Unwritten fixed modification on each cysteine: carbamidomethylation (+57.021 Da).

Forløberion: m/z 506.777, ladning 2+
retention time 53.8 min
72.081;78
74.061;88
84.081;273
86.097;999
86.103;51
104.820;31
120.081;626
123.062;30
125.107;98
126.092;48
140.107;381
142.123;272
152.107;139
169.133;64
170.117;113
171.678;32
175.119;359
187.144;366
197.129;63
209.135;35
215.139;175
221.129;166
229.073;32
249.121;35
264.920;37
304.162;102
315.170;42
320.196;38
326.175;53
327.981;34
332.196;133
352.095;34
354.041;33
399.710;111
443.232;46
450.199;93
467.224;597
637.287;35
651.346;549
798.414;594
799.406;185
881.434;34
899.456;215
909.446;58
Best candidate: LTFK(+56.03)YER (90%)
Mods: propionylation on K4
Share of listed intensity explained: 70%
Bond coverage: 6 of 6
Species: Mus musculus
Observed mass: 1011.539 Da
Residues the ladder does not order: none
Fragment ions: 175.119 (y1) | 304.162 (y2) | 467.224 (y3) | 651.346 (y4) | 326.175 (y4^2) | 798.414 (y5) | 399.710 (y5^2) | 899.456 (y6) | 215.139 (b2) | 450.199 (y3-NH3) | 197.129 (b2-H2O) | 187.144 (a2) | 221.129 (TF-CO internal) | 249.121 (TF internal) | 332.196 (FK(+56.03) internal) | 74.061 (imm(T)) | 86.097 (imm(L/I)) | 120.081 (imm(F))

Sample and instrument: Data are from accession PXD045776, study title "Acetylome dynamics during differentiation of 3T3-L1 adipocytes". This sample is of Mus musculus origin. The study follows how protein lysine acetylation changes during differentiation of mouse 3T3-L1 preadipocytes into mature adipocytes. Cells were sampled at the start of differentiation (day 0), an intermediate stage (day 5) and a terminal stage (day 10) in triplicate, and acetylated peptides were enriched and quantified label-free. The sample: strain: 3T3-L1; material: differentiating adipocyte cells; extract: acetyl-lysine peptide immunoaffinity enrichment. Proteins were subjected to digestion with trypsin. Acquired on Q Exactive HF.